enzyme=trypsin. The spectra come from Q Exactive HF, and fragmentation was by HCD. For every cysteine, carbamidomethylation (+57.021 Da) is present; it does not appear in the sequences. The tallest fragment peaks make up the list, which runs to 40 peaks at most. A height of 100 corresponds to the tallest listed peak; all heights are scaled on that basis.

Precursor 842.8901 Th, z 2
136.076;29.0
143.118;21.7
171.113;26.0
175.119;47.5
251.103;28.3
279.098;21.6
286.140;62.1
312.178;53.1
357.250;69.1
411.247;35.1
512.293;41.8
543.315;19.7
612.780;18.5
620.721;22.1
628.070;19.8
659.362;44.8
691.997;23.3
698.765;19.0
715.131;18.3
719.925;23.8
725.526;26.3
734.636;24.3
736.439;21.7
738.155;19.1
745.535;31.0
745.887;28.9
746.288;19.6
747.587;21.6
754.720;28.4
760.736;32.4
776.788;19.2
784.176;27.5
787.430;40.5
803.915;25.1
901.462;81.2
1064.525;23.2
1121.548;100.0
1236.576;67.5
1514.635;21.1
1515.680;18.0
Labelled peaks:
y9 1121.548
y7 901.462
y10 1236.576
b3 286.140
y2 312.178
y1 175.119
y5 659.362
y4 512.293
y3 411.247
imm. Y 136.076
DY-CO internal 251.103
b2 171.113
y8 1064.525
a2 143.118
DY internal 279.098
Candidates: {"VADYDGYNQFTVHR": 0.99}
Modified residues: none
Formula: C75H105N21O24
Error: +0.9 ppm
Intensity explained: 52%